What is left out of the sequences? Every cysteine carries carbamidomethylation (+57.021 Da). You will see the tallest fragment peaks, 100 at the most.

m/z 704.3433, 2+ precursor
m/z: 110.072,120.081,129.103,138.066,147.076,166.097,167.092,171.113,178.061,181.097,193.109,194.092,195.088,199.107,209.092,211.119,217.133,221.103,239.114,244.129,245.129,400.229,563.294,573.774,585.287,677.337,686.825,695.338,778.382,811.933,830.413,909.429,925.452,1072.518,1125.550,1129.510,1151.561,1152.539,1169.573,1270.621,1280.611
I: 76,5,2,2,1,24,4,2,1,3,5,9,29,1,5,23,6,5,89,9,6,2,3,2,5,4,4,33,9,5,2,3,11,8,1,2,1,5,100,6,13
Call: HTPFFTNYRPQ (prob. 99%)
Modified residues: none | Formula: C66H90N18O17 | Mass error: -0.8 ppm | Protein match: Elongation factor Tu (tufA, Q99QM0) | Position in protein: 322-332 | Precursor neutral mass: 1406.672 Da
Fragment matches: 147.076 = y1 | 244.129 = y2 | 400.229 = y3 | 563.294 = y4 | 677.337 = y5 | 778.382 = y6 | 925.452 = y7 | 1072.518 = y8 | 1169.573 = y9 | 585.287 = y9++ | 1270.621 = y10 | 239.114 = b2 | 1151.561 = y9-H2O | 1152.539 = y9-NH3 | 221.103 = b2-H2O | 573.774 = b9-H2O++ | 211.119 = a2 | 695.338 = p-H2O++ | 171.113 = internal-TP-CO | 181.097 = internal-TP-H2O | 199.107 = internal-TP | 217.133 = internal-PF-CO | 245.129 = internal-PF | 110.072 = immonium H | 120.081 = immonium F

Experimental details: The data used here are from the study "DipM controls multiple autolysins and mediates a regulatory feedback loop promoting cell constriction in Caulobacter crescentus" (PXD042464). Organism of origin: Caulobacter vibrioides. Sample conditions: strain: NA1000 derivative; material: cells; extract: anti-FLAG co-immunoprecipitation after formaldehyde crosslinking. Protease for the digest: trypsin. These are HCD spectra acquired on Q Exactive Plus.